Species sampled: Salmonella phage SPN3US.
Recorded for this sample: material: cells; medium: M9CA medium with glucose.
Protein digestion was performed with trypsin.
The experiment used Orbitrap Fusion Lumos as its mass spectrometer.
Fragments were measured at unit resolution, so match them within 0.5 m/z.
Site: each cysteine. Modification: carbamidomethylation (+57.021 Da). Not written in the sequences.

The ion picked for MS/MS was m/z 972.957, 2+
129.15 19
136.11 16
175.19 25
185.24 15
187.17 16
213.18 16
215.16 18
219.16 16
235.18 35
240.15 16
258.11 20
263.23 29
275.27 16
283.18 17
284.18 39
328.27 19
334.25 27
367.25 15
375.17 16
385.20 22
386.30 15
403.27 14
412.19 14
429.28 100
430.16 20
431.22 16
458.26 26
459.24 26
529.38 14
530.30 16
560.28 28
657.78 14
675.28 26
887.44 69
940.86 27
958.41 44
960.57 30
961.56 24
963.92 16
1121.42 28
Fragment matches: y_2 +QK = 275.27; y_4 +PG = 429.28; y_5 +M = 560.28; y_6 +D = 675.28; y_8 +PD = 887.44; y_9 +A = 958.41; y_10 +Y = 1121.42; b_2 +YV = 263.23; b_3 +A = 334.25; y_1-H2O = 129.15; y_2-NH3 = 258.11; y_4-NH3 = 412.19; a_2 = 235.18; precursor-H2O(2+) = 963.92; y_4+i = 430.16
Proposed sequence: YVAFETLYAPDDMPGQK 75% or YVAFETIYAPDDMPGQK 20%
Mass alone cannot separate the I and L versions.